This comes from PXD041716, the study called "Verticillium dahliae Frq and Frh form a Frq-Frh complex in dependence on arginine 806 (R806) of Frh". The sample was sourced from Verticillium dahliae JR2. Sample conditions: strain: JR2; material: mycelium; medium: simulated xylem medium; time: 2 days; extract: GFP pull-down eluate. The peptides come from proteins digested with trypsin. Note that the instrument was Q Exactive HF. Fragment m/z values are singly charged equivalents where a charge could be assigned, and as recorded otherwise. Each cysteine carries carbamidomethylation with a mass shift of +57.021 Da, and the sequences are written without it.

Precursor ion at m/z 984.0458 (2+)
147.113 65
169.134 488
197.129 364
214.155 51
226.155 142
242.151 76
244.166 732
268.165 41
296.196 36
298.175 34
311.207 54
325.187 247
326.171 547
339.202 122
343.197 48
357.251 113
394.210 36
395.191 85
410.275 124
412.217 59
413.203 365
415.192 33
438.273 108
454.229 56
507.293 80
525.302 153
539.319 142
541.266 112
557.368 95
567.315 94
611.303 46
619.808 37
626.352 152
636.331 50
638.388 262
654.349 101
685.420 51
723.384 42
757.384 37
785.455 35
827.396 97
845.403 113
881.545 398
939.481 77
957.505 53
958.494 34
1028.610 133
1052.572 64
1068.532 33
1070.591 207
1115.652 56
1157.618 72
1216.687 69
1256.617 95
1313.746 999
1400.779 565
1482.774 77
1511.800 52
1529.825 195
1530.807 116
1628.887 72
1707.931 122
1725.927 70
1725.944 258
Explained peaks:
147.113 y1 +K
244.166 y2 +P
357.251 y3 +I
557.368 y5 +SL
685.420 y6 +Q
881.545 y8 +PV
1028.610 y9 +F
1115.652 y10 +S
1216.687 y11 +T
1313.746 y12 +P
1400.779 y13 +S
1529.825 y14 +E
1628.887 y15 +V
1725.944 y16 +P
242.151 b3 +AGL
339.202 b4 +P
438.273 b5 +V
567.315 b6 +E
654.349 b7 +S
939.481 b10 +PTS
226.155 y2-H2O
1511.800 y14-H2O
1707.931 y16-H2O
636.331 b7-H2O
1068.532 b11-H2O
214.155 a3
311.207 a4
410.275 a5
539.319 a6
626.352 a7
169.134 internal-PV-CO
197.129 internal-PV
268.165 internal-GLP
325.187 internal-PVQ
326.171 internal-PVE
412.217 internal-PVQS
413.203 internal-PVES
525.302 internal-PVQSL
611.303 internal-PVESPT
638.388 internal-PVQSLI
Best candidate: AGLPVESPTSFPVQSLIPK
Confidence: very strong, 99%
PTMs: none
Chemical formula: C91H147N21O27
Calculated monoisotopic mass: 1966.0775 Da
Share of listed intensity explained: 83%
Protein: Homoserine dehydrogenase (BJF96_g3036, A0A2J8CAD4)
Stretches of unproven order: A1-L3, P12-V13, S15-L16